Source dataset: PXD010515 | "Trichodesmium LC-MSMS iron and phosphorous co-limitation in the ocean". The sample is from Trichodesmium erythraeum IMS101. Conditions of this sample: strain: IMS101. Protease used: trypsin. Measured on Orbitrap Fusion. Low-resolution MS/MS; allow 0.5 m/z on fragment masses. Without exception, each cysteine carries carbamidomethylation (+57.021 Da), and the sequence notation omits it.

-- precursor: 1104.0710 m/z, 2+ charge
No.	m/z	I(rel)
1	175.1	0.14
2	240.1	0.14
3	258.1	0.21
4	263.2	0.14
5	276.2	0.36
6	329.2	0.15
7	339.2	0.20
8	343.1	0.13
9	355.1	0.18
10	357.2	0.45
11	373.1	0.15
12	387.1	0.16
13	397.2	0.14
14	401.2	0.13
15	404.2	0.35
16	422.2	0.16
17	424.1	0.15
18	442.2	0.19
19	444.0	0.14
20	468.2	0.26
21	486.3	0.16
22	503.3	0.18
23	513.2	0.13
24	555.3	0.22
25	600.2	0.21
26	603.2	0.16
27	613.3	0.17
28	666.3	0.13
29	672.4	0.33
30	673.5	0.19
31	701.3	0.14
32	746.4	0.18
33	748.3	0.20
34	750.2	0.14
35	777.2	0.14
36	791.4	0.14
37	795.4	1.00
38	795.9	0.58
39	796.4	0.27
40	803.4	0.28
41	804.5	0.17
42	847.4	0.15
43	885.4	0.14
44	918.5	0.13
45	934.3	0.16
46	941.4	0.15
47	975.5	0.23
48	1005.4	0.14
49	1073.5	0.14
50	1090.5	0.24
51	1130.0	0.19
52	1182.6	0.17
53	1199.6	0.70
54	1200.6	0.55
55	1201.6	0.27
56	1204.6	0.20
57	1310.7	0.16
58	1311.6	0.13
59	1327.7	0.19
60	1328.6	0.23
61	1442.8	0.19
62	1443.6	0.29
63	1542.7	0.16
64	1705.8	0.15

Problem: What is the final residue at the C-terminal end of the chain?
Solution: R, arginine.

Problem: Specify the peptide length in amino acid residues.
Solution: 19 residues in total.

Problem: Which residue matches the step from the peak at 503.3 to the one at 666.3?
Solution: The gap equals 163.0 and corresponds to tyrosine (Y), which has a residue mass of 163.1.

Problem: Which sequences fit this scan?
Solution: FQQVYVDQPSVEDAISILR
Certainty: firm
Not ruled out: none close

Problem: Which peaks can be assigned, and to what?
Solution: y1 175.1 | y3 401.2 | y6 672.4 | y11 1199.6 | y11++ 600.2 | y12 1327.7 | y13 1442.8 | b2 276.2 | b3 404.2 | b4 503.3 | b5 666.3 | y12-NH3 1310.7 | b2-H2O 258.1 | b3-NH3 387.1 | b4-NH3 486.3 | b6-NH3 748.3 | y6 13C 673.5 | y11 13C 1200.6 | y12-NH3 13C 1311.6

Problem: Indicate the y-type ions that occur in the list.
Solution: y1, y3, y6, y11, y12 and y13.